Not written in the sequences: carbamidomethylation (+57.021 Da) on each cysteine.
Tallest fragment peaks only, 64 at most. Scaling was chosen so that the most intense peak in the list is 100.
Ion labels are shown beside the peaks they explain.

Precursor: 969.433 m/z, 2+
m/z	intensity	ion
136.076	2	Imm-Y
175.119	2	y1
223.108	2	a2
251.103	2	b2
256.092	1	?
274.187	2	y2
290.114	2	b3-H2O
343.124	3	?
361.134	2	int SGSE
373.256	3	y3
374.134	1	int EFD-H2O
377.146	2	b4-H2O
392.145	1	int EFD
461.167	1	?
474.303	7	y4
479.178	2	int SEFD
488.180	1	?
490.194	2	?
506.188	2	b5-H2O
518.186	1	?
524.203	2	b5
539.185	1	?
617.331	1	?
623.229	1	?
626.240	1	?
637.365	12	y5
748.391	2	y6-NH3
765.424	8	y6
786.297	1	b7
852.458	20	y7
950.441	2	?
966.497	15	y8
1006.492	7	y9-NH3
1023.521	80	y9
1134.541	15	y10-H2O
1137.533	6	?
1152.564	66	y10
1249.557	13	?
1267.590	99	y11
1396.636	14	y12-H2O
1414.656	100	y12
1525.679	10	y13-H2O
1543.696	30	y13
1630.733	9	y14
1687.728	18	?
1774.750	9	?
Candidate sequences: {"YSGSEFDEGNSQYTVVR": 0.99}
Modified residues: none | Calculated mass: 1936.8439 Da | Matched intensity: 89% | Bonds covered: 15 of 16 | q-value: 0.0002

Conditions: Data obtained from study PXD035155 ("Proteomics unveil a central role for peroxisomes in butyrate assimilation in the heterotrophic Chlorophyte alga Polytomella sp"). Derived from Polytomella sp. SAG 198.80. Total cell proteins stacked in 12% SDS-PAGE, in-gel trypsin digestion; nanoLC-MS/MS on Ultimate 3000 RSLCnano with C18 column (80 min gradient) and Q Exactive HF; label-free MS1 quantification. Sample conditions: strain: SAG 198.80; material: cells; medium: HAP medium with acetate (1 gC/L); time: exponential growth phase. Protease: trypsin. MS instrument: Q Exactive HF.